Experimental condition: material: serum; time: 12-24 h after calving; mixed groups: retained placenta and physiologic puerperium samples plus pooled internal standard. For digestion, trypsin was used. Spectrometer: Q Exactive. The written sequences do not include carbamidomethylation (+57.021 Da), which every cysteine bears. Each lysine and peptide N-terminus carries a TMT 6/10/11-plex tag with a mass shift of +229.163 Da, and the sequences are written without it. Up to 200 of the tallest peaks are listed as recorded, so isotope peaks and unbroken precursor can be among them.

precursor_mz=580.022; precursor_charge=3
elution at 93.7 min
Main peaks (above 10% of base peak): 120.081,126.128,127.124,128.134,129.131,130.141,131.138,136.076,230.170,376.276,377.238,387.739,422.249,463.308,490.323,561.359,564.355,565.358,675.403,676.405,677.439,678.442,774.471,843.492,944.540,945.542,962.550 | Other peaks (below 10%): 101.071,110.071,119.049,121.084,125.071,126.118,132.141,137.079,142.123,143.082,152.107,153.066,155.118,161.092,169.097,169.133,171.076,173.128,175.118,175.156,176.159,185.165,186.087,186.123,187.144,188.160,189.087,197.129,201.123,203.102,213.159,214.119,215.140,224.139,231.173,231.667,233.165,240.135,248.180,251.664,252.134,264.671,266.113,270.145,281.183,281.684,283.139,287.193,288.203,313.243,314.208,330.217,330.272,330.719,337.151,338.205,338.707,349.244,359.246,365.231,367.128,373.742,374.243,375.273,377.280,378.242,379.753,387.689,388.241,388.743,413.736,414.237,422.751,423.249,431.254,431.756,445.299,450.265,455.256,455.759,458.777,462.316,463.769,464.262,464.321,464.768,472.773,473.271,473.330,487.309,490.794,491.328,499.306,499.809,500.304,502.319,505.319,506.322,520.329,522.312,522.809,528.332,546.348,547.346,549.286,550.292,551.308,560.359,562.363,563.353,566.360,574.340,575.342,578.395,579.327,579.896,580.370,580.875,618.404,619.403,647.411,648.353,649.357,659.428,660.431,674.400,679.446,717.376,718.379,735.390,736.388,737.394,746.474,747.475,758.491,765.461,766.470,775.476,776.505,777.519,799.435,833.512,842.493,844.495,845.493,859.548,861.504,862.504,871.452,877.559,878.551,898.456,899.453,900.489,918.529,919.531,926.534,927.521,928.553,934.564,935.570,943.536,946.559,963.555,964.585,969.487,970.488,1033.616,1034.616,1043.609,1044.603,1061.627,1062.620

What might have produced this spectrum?
FLANVSTVLTSK
Estimated confidence: 0.99
Could also be: -

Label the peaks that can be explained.
y1 376.276, y2 463.308, y3 564.355, y4 677.439, y5 776.505, y6 877.559, y7 964.585, b1 377.238, b2 490.323, b3 561.359, b4 675.403, b5 774.471, b6 861.504, b7 962.550, b8 1061.627, y1-NH3 359.246, y2-H2O 445.299, y3-H2O 546.348, y4-H2O 659.428, y4-H2O(2+) 330.217, y5-H2O 758.491, y5-H2O(2+) 379.753, y6-H2O 859.548, b6-H2O 843.492, b7-H2O 944.540, b8-H2O 1043.609, a1 349.244, a4 647.411, a5 746.474, a6 833.512, int ST-CO 161.092, int ST-H2O 171.076, int TV-CO 173.128, int VL-CO 185.165, int AN 186.087, int NV-CO 186.123, int LT-CO 187.144, int ST 189.087, int LT-H2O 197.129, int TV 201.123, int VL 213.159, int NV 214.119, int LT 215.140, int TVL 314.208, F immonium 120.081, cleaved tag 230.170, reporter ion 126.118, reporter ion 126.128, reporter ion 127.124, reporter ion 128.134, reporter ion 129.131, reporter ion 130.141, reporter ion 131.138, F immonium+i 121.084, reporter ion+i 132.141, cleaved tag+i 231.173, y4-H2O(2+)+i 330.719, y1+i 377.280, b1+i 378.242, b2+i 491.328, y3-H2O+i 547.346, b3+i 562.363, y3+i 565.358, y3+2i 566.360, y4-H2O+i 660.431, b4+i 676.405, y4+i 678.442, y4+2i 679.446, a5+i 747.475, b5+i 775.476, b6-H2O+i 844.495, b6-H2O+2i 845.493, b6+i 862.504, b7-H2O+i 945.542, b7+i 963.555, b8-H2O+i 1044.603

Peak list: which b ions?
b1, b2, b3, b4, b5, b6, b7 and b8.

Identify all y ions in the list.
y1, y2, y3, y4, y5, y6 and y7.